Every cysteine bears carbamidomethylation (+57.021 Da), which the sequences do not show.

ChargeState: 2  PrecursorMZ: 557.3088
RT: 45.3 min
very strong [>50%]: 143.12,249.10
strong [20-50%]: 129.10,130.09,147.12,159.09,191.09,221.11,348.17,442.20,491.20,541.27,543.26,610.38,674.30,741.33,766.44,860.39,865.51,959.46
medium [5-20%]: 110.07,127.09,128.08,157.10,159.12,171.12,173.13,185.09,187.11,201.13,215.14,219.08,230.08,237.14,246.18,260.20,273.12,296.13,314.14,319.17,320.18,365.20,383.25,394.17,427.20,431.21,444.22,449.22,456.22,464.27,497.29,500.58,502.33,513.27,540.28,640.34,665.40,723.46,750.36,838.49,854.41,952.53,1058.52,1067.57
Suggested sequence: (pyro)-QHVTYEILK 0.99
Bonds covered: 7 of 8
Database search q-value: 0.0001
Measured neutral mass: 1112.603 Da
Stretches of unproven order: Q1-H2
Ion assignments:
y1: 147.12
y2: 260.20
y4: 502.33
y5: 665.40
y6: 766.44
y7: 865.51
b2: 249.10
b3: 348.17
b4: 449.22
b6: 741.33
b7: 854.41
y1-H2O: 129.10
y1-NH3: 130.09
b4-H2O: 431.21
a2: 221.11
a3: 320.18
int. TYE: 394.17
Imm-H: 110.07
Likely also present: M(ox)AGNTLDNDILNHVK [z=3] - b2 219.08, y2 246.18, y3 383.25, b5 491.20, y4 497.29, y5 610.38, y6 723.46, y7 838.49, y8 952.53, y9 1067.57

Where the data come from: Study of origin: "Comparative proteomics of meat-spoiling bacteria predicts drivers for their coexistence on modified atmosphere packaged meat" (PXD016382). Recorded for this sample: material: bacterial cells; medium: meat simulation medium; time: exponential growth phase. Protein cleavage by trypsin. Which instrument and fragmentation? Q Exactive HF-X and HCD.